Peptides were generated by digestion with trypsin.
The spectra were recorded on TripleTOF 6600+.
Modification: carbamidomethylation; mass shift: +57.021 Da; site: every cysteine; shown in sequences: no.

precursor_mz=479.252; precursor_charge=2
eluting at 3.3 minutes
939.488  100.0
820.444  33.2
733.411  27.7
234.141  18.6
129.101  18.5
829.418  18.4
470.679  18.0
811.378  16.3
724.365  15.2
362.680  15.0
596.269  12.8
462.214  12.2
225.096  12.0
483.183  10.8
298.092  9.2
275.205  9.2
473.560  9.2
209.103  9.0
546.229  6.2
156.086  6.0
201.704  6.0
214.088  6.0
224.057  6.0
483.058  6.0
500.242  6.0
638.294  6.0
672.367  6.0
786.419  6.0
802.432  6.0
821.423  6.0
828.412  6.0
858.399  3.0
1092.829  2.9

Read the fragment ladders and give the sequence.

The 2+ precursor ion, m/z 479.252, has neutral mass 956.489 Da.

Reading the y ions from the C-terminus, with water plus a proton (19.018) as the start:
y2 234.141: +215.123 = a gap (could be K + S, in either order)
y 733.411: +499.270 = a gap of unknown composition
y 820.444: +87.033 = S
Remaining mass between the last y ion and MH+: 137.05 = H

Starting from a proton (1.007), the b series reads from the N-terminus:
b2 225.096: +224.089 = a gap (could be H + S, in either order)
b4 483.183: +258.087 = perhaps E + E
b5 596.269: +113.086 = L/I
b6 724.365: +128.096 = K
b7 811.378: +87.013 = S
Going from the last b ion to the whole peptide (MH+ minus water): 128.11 = K

Partial sequence: HS[gap 258.087]LKSK. L stands for leucine or isoleucine, which have the same mass.

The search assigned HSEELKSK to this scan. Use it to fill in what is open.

EE weighs 258.085, for the gap of 258.087.
Whole peptide: calculated 956.493 Da, measured 956.489.

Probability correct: 99%
Fragment annotation: {"y1-H2O+": 129.101, "b2+": 225.096, "y2+": 234.141, "b6++": 362.680, "b4+": 483.183, "b5+": 596.269, "b6+": 724.365, "y6+": 733.411, "y7-H2O+": 802.432, "b7+": 811.378, "y7+": 820.444}